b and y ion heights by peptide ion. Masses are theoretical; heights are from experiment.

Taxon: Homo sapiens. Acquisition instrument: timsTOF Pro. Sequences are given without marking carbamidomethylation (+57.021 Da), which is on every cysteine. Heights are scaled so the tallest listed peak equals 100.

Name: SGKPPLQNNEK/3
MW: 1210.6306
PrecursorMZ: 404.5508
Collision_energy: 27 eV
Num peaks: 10
276.155 81 y2
370.208 66 b4
373.196 100 y6 2+
467.261 75 b5
470.248 40 y8 2+
632.300 21 y5
708.404 48 b7
745.384 56 y6
822.447 52 b8
842.437 36 y7

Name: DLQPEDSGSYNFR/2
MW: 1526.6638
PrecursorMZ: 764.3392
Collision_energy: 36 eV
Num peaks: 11
357.177 58 b3
436.230 44 y3
599.294 42 y4
686.326 52 y5
743.347 62 y6
785.331 35 b7
830.379 43 y7
945.406 36 y8
1074.449 9 y9
1171.501 100 y10
1299.560 45 y11

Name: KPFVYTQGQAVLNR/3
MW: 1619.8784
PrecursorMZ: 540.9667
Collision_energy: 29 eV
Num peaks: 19
251.161 72 y4 2+
289.162 29 y2
368.705 29 b6 2+
373.223 34 b3
402.246 61 y3
461.245 44 b8 2+
472.292 27 b4
501.314 100 y4
525.274 3 b9 2+
572.352 59 y5
635.355 46 b5
700.410 67 y6
736.403 29 b6
757.432 38 y7
864.461 36 b7
885.490 28 y8
921.483 42 b8
1049.542 23 b9
1120.579 13 b10

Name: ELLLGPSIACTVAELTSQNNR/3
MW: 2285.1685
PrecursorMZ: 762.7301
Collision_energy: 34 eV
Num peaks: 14
403.205 75 y3
416.717 75 y7 2+
469.302 59 b4
526.324 44 b5
531.263 51 y4
618.295 60 y5
719.343 46 y6
823.492 23 b8
832.407 56 y15 2+
832.427 30 y7
894.529 41 b9
961.470 64 y8
1022.528 100 y19 2+
1032.507 34 y9

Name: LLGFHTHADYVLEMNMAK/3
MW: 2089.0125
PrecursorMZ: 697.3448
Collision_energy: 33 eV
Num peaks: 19
463.233 39 y4
496.751 70 b9 2+
578.283 58 b10 2+
594.274 38 y5
627.817 35 b11 2+
669.372 34 b6
684.359 29 b12 2+
711.331 30 y12 2+
723.316 38 y6
748.880 100 b13 2+
806.431 39 b7
830.385 59 y14 2+
836.400 79 y7
871.422 47 b15 2+
877.468 12 b8
932.429 48 y16 2+
935.469 30 y8
992.495 47 b9
1155.558 16 b10